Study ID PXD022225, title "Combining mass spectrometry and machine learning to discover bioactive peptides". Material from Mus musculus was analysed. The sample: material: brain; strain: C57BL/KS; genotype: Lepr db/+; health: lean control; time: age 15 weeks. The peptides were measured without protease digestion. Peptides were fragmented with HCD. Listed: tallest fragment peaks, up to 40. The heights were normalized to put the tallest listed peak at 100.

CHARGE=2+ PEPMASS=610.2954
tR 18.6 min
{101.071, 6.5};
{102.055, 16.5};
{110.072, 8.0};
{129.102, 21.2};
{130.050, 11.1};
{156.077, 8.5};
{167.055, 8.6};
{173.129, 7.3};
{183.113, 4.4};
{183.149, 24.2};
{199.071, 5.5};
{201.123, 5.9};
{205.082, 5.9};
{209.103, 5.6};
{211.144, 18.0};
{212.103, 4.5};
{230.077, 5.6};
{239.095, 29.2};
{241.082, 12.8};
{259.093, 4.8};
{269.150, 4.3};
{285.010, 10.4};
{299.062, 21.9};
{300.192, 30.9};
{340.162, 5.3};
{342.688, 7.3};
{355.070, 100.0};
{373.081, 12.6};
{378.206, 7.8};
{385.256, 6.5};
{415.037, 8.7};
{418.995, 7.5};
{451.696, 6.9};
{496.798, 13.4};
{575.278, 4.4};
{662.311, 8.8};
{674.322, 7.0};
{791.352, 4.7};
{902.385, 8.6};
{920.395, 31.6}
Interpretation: [+42.0106]-SESGSKSSQPLA, 0.90
Monoisotopic mass: 1218.5728 Da | Error: +2.8 ppm | Share of listed intensity explained: 25% | Bonds covered: 3 of 11 | Neutral mass: 1218.576 Da
Marked peaks: Imm-Q 101.071 | a1 102.055 | b1 130.050 | b2-H2O 241.082 | b2 259.093 | y3 300.192 | b9-H2O^2+ 451.696 | b9-H2O 902.385 | b9 920.395